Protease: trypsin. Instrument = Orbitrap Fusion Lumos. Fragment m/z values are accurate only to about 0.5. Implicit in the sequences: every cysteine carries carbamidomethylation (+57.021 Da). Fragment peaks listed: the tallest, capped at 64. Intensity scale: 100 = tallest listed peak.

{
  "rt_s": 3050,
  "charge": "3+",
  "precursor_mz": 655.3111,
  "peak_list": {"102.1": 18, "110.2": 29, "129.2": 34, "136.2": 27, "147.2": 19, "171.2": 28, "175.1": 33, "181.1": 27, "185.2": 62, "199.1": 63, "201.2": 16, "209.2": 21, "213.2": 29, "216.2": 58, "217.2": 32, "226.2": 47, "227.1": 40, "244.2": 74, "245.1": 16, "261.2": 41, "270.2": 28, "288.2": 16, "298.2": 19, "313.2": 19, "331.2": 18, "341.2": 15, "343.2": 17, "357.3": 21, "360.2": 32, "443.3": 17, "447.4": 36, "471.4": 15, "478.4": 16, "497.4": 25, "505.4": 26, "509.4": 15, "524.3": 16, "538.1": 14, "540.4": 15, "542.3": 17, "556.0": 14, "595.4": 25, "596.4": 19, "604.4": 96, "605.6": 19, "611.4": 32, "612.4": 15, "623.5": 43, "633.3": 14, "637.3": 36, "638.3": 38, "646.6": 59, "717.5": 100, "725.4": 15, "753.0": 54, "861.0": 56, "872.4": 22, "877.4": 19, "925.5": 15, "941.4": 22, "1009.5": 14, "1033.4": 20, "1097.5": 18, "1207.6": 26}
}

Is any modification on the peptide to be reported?
No, there is none to report.

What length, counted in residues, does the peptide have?
18 residues in total.

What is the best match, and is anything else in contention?
NESEAPEPTHFEVHVGGK
Confidence: 0.99

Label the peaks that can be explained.
110.2 -> Imm-H; 129.2 -> y1-H2O; 147.2 -> y1; 216.2 -> a2; 226.2 -> b2-H2O; 244.2 -> b2; 261.2 -> y3; 313.2 -> b3-H2O; 331.2 -> b3; 343.2 -> y4-NH3; 360.2 -> y4; 443.3 -> b4-NH3; 478.4 -> b9²⁺; 497.4 -> y5; 505.4 -> y9²⁺; 556.0 -> y10²⁺; 595.4 -> y11-H2O²⁺; 604.4 -> y11²⁺; 717.5 -> y13²⁺; 725.4 -> y7; 753.0 -> y14²⁺; 861.0 -> y16²⁺; 872.4 -> y8; 925.5 -> y17²⁺; 1009.5 -> y9; 1207.6 -> y11

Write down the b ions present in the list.
b2, b3 and b9.